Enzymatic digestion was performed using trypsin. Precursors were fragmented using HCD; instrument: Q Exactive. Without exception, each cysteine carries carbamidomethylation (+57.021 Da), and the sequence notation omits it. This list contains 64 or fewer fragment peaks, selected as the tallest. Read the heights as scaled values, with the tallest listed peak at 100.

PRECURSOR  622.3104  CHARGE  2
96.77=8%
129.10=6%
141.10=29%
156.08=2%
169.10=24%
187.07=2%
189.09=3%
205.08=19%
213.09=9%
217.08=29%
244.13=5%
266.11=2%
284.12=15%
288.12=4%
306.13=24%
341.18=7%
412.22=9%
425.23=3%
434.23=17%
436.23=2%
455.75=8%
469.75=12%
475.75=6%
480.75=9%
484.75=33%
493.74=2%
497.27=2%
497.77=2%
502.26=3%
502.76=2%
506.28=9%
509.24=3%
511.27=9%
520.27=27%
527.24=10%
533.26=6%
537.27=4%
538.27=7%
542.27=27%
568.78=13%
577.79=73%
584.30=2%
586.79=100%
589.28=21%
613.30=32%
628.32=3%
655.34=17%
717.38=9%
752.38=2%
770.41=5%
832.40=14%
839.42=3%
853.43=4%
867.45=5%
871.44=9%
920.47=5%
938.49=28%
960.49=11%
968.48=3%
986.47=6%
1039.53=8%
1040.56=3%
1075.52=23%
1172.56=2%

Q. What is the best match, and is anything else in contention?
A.
1. APDKDKPSVTDA: very strong

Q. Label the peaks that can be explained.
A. a2 at 141.10, b2 at 169.10, y2-H2O at 187.07, internal-TD-CO at 189.09, y2 at 205.08, internal-PD at 213.09, internal-TD at 217.08, internal-DK at 244.13, b3-H2O at 266.11, b3 at 284.12, y3-H2O at 288.12, y3 at 306.13, internal-PDK at 341.18, b4 at 412.22, b9 2+ at 469.75, y9 2+ at 480.75, b5-H2O at 509.24, b10-H2O 2+ at 511.27, b10 2+ at 520.27, b5 at 527.24, y10 2+ at 538.27, b11-H2O 2+ at 568.78, b11 2+ at 577.79, internal-PDKDK at 584.30, y11 2+ at 586.79, y6 at 589.28, precursor-H2O 2+ at 613.30, b6 at 655.34, y7 at 717.38, b7 at 752.38, y8 at 832.40, b8 at 839.42, b9-H2O at 920.47, b9 at 938.49, y9 at 960.49, b10 at 1039.53, y10 at 1075.52, y11 at 1172.56